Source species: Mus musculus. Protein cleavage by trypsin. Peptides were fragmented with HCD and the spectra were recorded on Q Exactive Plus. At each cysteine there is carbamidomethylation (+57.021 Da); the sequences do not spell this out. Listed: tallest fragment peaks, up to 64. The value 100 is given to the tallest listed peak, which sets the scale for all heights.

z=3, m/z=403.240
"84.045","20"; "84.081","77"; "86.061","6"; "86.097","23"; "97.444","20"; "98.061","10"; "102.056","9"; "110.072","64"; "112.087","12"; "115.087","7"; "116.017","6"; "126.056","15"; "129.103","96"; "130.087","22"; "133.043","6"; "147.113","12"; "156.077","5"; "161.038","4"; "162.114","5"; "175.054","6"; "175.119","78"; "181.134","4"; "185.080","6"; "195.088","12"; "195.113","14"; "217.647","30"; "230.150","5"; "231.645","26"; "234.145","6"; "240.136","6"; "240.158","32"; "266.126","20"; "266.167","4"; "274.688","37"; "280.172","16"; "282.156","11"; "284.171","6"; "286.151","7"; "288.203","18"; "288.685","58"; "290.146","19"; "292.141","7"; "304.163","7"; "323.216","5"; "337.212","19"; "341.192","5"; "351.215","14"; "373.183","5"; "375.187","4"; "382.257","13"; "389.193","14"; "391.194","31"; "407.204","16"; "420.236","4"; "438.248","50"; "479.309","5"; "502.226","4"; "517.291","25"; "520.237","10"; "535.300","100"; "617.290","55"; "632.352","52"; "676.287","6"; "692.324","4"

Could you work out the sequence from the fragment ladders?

Taking the precursor at m/z 403.240 with its charge of 3+, we get a neutral mass of 1206.698 Da.

y ions, from the C-terminus, starting at water plus a proton (19.018):
y1 147.113: +128.095 = K
y2 284.171: +137.058 = H
y3 341.192: +57.021 = G
y4 438.248: +97.056 = P
y5 535.300: +97.052 = P
y6 632.352: +97.052 = P
What is left from the last y ion to MH+: 575.35 = an unassigned stretch

b ions read from the N-terminal end; the starting point is a proton (1.007):
b(n) 382.257: +381.250 = an unassigned stretch
b(n) 479.309: +97.052 = P

Between the cleavages of b 479.309 and y 632.352, by the precursor mass: 97.05 = P

Partial sequence: [381.250]PPPPPGHK.

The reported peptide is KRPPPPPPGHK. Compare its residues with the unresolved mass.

The gap of 381.250 is KRP, calculated 381.249.
The whole peptide comes to 1206.699 Da, against 1206.698 measured.

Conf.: secure
Explained peaks:
84.081 imm K-NH3
110.072 imm H
112.087 imm R-NH3
129.103 y1-H2O
130.087 y1-NH3
147.113 y1
231.645 b4-NH3 2+
240.158 b4 2+
280.172 b5-NH3 2+
284.171 y2
288.685 b5 2+
292.141 internal PGH
337.212 b6 2+
341.192 y3
351.215 internal RPP
382.257 b3
389.193 internal PPGH
420.236 y4-H2O
438.248 y4
479.309 b4
535.300 y5
632.352 y6